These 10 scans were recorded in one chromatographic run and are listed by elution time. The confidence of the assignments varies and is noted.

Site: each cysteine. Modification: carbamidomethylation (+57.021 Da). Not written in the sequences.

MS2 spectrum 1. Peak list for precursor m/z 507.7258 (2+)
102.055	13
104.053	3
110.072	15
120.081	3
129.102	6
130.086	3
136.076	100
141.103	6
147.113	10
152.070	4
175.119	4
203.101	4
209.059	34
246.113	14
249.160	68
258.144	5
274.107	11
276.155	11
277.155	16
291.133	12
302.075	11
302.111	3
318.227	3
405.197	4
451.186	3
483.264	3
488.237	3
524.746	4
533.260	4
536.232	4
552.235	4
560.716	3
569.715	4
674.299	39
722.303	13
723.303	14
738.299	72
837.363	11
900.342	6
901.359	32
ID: LYGEM(ox)EEK
P(correct): 0.99
Also possible: none
Matched peaks: 102.055 -> imm E, 104.053 -> imm M, 129.102 -> y1-H2O, 130.086 -> y1-NH3, 136.076 -> imm Y, 147.113 -> y1, 249.160 -> a2, 258.144 -> y2-H2O, 276.155 -> y2, 277.155 -> b2, 405.197 -> y3, 451.186 -> y7++, 488.237 -> y4-CH4SO, 552.235 -> y4, 674.299 -> y6-CH4SO, 738.299 -> y6, 837.363 -> y7-CH4SO, 901.359 -> y7

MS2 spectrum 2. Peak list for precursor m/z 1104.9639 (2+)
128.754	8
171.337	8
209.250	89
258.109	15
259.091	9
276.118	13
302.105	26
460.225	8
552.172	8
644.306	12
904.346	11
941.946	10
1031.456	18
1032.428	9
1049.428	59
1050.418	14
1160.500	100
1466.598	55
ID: AGEKGEASTEAEPMDASSNAQE
P(correct): 0.60
Also possible: none
Matched peaks: 258.109 -> b3, 259.091 -> y2-NH3, 276.118 -> y2, 1031.456 -> b11, 1032.428 -> y20-NH3++, 1049.428 -> y10, 1160.500 -> b12

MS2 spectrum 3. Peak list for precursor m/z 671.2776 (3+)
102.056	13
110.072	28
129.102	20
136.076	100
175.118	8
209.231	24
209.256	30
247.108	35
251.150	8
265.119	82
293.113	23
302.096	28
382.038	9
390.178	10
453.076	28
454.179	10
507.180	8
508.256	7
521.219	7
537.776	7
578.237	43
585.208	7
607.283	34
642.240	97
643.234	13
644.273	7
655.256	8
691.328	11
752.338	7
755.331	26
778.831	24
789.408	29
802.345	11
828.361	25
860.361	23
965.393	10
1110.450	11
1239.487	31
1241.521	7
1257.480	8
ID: EYYSARDENEIGMCM(ox)K
P(correct): 0.85
Also possible: none
Matched peaks: 102.056 -> a1, 129.102 -> y1-H2O, 136.076 -> imm Y, 265.119 -> a2, 293.113 -> b2, 390.178 -> y3-CH4SO, 454.179 -> y3, 521.219 -> y4-CH4SO, 642.240 -> y5, 691.328 -> y6-CH4SO, 752.338 -> b6-H2O, 755.331 -> y6, 778.831 -> y13++, 828.361 -> y14-CH4SO++, 860.361 -> y14++, 1110.450 -> b9-H2O, 1239.487 -> b10-H2O

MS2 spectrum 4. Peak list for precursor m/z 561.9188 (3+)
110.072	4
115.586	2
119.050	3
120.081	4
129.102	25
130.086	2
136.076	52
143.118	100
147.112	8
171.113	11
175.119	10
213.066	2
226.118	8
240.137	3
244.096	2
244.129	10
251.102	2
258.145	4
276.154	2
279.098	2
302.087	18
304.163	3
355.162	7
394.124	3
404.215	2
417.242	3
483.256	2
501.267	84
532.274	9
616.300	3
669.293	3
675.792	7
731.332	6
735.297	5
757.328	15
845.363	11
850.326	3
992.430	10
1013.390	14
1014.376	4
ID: GIYDDKFNDDPGAEK
P(correct): 0.99
Also possible: none
Matched peaks: 120.081 -> imm F, 129.102 -> y1-H2O, 130.086 -> y1-NH3, 136.076 -> imm Y, 143.118 -> a2, 147.112 -> y1, 171.113 -> b2, 226.118 -> PGA internal, 244.129 -> DK internal, 251.102 -> YD-CO internal, 258.145 -> y2-H2O, 276.154 -> y2, 279.098 -> YD internal, 355.162 -> PGAE internal, 394.124 -> YDD internal, 404.215 -> y4, 483.256 -> y5-H2O, 501.267 -> y5, 616.300 -> y6, 669.293 -> b12++, 675.792 -> y12++, 757.328 -> y13++, 845.363 -> y8, 992.430 -> y9

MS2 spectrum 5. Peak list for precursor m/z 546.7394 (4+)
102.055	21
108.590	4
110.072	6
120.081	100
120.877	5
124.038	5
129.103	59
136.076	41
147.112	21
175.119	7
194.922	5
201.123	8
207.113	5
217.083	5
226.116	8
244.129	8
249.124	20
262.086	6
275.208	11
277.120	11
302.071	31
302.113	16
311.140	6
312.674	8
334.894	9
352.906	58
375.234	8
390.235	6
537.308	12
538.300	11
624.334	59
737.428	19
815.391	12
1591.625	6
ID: GGM(ox)DDDGKSEYFELSFDKK
P(correct): 0.90
Also possible: none
Matched peaks: 102.055 -> imm E, 120.081 -> imm F, 129.103 -> y1-H2O, 136.076 -> imm Y, 147.112 -> y1, 201.123 -> LS internal, 217.083 -> SE internal, 244.129 -> DK internal, 249.124 -> FE-CO internal, 262.086 -> b3, 275.208 -> y2, 277.120 -> FE internal, 311.140 -> YF internal, 312.674 -> y5++, 390.235 -> y3, 537.308 -> y4, 624.334 -> y5, 737.428 -> y6

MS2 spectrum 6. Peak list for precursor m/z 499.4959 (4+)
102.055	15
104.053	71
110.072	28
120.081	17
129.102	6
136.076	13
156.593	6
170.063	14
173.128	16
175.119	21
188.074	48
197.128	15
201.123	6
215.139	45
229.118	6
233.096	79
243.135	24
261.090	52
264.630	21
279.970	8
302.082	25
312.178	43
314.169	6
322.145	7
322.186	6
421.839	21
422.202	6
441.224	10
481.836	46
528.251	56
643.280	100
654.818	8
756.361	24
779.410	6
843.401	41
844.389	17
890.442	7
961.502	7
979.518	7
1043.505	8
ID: MELEALHQSLSIDSEHR
P(correct): 0.99
Also possible: none
Matched peaks: 102.055 -> imm E, 104.053 -> imm M, 110.072 -> imm H, 156.593 -> y2++, 173.128 -> SL-CO internal, 175.119 -> y1, 201.123 -> SL internal, 215.139 -> EL-CO internal, 229.118 -> ID internal, 233.096 -> a2, 243.135 -> EL internal, 261.090 -> b2, 264.630 -> y4++, 312.178 -> y2, 314.169 -> LEA internal, 322.145 -> y5++, 322.186 -> ALH internal, 422.202 -> y7++, 441.224 -> y3, 528.251 -> y4, 643.280 -> y5, 654.818 -> y11++, 756.361 -> y6, 843.401 -> y7, 1043.505 -> y9

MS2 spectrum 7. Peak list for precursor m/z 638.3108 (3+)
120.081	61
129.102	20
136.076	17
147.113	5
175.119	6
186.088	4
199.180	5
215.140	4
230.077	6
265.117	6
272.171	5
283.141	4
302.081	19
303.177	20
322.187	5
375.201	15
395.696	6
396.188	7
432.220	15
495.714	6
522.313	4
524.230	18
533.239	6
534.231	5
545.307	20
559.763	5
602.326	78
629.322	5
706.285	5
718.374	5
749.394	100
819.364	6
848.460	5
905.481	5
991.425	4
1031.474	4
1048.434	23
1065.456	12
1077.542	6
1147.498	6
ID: QGLDHDGIGDGVFGLEQR
P(correct): 0.99
Also possible: none
Matched peaks: 120.081 -> imm F, 175.119 -> y1, 186.088 -> b2, 230.077 -> GDG internal, 303.177 -> y2, 375.201 -> y6++, 396.188 -> b4-H2O, 432.220 -> y3, 495.714 -> b10-H2O++, 524.230 -> b11-H2O++, 533.239 -> b11++, 534.231 -> b5-NH3, 545.307 -> y4, 602.326 -> y5, 706.285 -> b7-NH3, 749.394 -> y6, 819.364 -> b8-NH3, 848.460 -> y7, 905.481 -> y8, 991.425 -> b10-NH3, 1048.434 -> b11-NH3, 1065.456 -> b11, 1077.542 -> y10, 1147.498 -> b12-NH3

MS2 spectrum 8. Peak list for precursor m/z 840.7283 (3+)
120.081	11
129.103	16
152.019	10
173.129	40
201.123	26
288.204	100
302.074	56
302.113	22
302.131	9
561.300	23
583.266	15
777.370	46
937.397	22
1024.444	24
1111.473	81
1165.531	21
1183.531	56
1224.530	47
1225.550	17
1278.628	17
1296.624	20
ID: TVEWLHSDNTILSSCTDTGDIR
P(correct): 0.90
Also possible: none
Matched peaks: 173.129 -> a2, 201.123 -> b2, 288.204 -> y2, 561.300 -> y5, 583.266 -> b10-H2O++, 777.370 -> y7, 937.397 -> y8, 1024.444 -> y9, 1111.473 -> y10, 1165.531 -> b10-H2O, 1183.531 -> b10, 1224.530 -> y11, 1278.628 -> b11-H2O, 1296.624 -> b11

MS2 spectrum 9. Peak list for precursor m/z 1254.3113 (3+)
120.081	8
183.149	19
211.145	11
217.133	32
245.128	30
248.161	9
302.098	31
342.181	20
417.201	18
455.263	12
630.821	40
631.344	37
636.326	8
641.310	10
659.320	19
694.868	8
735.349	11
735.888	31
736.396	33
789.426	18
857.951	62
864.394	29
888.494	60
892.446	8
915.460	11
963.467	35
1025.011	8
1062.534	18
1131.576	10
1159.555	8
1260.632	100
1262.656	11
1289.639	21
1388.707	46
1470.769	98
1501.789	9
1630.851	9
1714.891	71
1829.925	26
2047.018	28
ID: LRDFVSAVGGESAVLETSLDPFPLPTVVESGEDVTK
P(correct): 0.90
Also possible: none
Matched peaks: 120.081 -> imm F, 183.149 -> PL-CO internal, 211.145 -> PL internal, 217.133 -> PF-CO internal, 245.128 -> PF internal, 248.161 -> y2, 302.098 -> GED internal, 342.181 -> PFP internal, 417.201 -> TSLD internal, 455.263 -> PFPL internal, 630.821 -> y12++, 631.344 -> b5, 636.326 -> b13-H2O++, 694.868 -> b14++, 735.349 -> y7, 735.888 -> y14++, 736.396 -> y14++ isotope, 789.426 -> b7, 857.951 -> y16++, 864.394 -> y8, 888.494 -> b8, 915.460 -> y17++, 963.467 -> y9, 1062.534 -> y10, 1131.576 -> b11, 1260.632 -> y12, 1289.639 -> b13, 1388.707 -> b14, 1470.769 -> y14, 1501.789 -> b15, 1630.851 -> b16, 1714.891 -> y16, 1829.925 -> y17, 2047.018 -> b20

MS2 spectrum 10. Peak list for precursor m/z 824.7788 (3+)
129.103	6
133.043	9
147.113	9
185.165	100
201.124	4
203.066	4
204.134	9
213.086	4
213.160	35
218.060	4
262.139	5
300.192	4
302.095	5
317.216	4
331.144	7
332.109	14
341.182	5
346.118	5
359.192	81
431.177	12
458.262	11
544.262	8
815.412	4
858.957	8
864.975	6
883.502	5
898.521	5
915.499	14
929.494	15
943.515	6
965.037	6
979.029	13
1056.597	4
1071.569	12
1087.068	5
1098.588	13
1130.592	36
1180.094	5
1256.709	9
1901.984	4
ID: VISDEVLM(ox)EAISLLKDEIVPDK
P(correct): 0.99
Also possible: none
Matched peaks: 129.103 -> y1-H2O, 147.113 -> y1, 185.165 -> a2, 201.124 -> IS internal, 203.066 -> SD internal, 213.086 -> PD internal, 213.160 -> b2, 262.139 -> y2, 300.192 -> b3, 332.109 -> SDE internal, 341.182 -> y3-H2O, 359.192 -> y3, 431.177 -> SDEV internal, 458.262 -> y4, 544.262 -> b5, 815.412 -> y7, 858.957 -> y15++, 883.502 -> y16-CH4SO++, 915.499 -> y16++, 943.515 -> y8, 965.037 -> y17++, 1056.597 -> y9, 1087.068 -> y19++, 1098.588 -> y20-CH4SO++, 1130.592 -> y20++, 1256.709 -> y11, 1901.984 -> b17

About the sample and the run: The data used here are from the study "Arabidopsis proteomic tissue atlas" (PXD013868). Source organism: Arabidopsis thaliana. Recorded for this sample: strain: Columbia-0; genotype: wild type. Protein digestion was performed with trypsin. Tandem mass spectra were obtained on Q Exactive HF by means of HCD fragmentation.